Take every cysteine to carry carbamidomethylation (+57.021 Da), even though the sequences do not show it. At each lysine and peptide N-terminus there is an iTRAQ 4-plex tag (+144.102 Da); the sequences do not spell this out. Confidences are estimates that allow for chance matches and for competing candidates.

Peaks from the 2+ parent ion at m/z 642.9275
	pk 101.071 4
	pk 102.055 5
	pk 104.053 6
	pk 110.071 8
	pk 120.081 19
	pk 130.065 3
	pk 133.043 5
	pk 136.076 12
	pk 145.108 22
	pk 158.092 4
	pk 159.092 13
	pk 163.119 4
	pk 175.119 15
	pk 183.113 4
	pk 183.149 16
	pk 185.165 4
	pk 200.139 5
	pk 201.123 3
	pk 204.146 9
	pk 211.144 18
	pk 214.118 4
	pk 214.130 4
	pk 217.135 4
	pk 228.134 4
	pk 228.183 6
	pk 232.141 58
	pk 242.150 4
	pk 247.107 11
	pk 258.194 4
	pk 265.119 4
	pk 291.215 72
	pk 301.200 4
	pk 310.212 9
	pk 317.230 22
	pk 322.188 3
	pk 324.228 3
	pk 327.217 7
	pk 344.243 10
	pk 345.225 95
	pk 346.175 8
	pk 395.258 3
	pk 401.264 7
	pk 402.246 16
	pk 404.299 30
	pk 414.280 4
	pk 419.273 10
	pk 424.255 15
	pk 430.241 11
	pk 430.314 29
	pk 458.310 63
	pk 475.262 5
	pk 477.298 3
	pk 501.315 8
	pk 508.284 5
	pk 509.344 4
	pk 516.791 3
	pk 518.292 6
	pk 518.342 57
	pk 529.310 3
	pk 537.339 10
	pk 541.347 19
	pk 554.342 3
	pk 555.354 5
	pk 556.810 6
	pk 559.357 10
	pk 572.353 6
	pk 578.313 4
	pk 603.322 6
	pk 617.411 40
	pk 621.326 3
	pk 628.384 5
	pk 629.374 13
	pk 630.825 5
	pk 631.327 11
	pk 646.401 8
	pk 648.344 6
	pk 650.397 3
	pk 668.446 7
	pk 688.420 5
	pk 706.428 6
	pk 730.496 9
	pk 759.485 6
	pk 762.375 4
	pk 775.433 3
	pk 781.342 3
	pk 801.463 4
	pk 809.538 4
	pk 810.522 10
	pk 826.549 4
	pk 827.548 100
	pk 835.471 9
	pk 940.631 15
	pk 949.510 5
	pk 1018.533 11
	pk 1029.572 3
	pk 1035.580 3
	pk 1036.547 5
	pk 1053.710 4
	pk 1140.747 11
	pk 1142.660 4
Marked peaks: 291.215 [y1 +K], 404.299 [y2 +L], 518.342 [y3 +N], 617.411 [y4 +V], 730.496 [y5 +I], 827.548 [y6 +P], 414.280 [y6 2+], 940.631 [y7 +L], 1053.710 [y8 +I], 232.141 [b1 +S], 345.225 [b2 +I], 458.310 [b3 +L], 668.446 [b5 +PI], 501.315 [y3-NH3], 810.522 [y6-NH3], 327.217 [b2-H2O], 204.146 [a1], 317.230 [a2], 430.314 [a3], 183.149 [int. LP-CO], 200.139 [int. NL-CO], 211.144 [int. LP], 214.118 [int. VN], 228.134 [int. NL], 310.212 [int. PIV], 324.228 [int. ILP], 424.255 [int. PIVN], 537.339 [int. PIVNL], 145.108 [intact tag]
Proposed peptide: SILPIVNLK (secure, 99%)
Intensity explained: 62%; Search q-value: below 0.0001; Protein match: Armadillo repeat-containing protein 3 (Armc3, A2AU72); Taxon: Mus musculus

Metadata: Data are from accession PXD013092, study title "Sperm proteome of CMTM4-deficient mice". Species sampled: Mus musculus. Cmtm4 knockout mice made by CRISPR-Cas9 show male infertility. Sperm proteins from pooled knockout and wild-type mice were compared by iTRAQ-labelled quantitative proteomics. Conditions of this sample: material: sperm; itraq mix: Cmtm4 knockout and wild type. Proteins were proteolysed with trypsin. Spectrometer: Q Exactive.